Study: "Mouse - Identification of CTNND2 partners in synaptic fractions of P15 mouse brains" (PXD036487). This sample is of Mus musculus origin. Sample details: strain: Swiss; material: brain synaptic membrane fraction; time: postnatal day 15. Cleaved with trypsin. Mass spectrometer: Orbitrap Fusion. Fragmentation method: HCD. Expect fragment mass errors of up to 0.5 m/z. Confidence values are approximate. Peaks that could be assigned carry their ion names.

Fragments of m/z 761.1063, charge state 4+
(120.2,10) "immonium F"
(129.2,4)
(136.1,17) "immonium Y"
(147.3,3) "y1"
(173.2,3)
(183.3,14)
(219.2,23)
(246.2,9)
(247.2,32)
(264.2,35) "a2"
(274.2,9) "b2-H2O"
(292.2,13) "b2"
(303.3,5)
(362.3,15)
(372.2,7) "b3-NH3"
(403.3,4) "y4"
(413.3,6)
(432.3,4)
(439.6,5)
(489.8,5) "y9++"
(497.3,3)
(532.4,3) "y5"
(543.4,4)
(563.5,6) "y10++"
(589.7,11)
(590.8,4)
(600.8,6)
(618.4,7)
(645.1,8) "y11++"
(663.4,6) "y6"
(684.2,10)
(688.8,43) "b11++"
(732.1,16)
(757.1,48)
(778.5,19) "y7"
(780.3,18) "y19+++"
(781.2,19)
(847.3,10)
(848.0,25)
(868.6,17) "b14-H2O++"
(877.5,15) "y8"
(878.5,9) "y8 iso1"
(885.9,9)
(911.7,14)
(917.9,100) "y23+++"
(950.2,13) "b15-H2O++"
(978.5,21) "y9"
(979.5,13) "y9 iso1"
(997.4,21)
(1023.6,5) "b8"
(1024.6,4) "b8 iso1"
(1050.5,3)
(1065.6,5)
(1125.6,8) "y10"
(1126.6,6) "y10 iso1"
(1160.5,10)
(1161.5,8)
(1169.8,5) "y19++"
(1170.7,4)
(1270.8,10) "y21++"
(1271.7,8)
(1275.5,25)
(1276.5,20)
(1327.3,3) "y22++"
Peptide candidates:
* QYPLSDYRQPQDFDYFTVDMEKGAK: 99%
Mods: none
Chemical formula: C137H197N33O44S
Calculated mass: 3040.3913 Da
Error: +1.6 ppm
Neutral mass: 3040.396 Da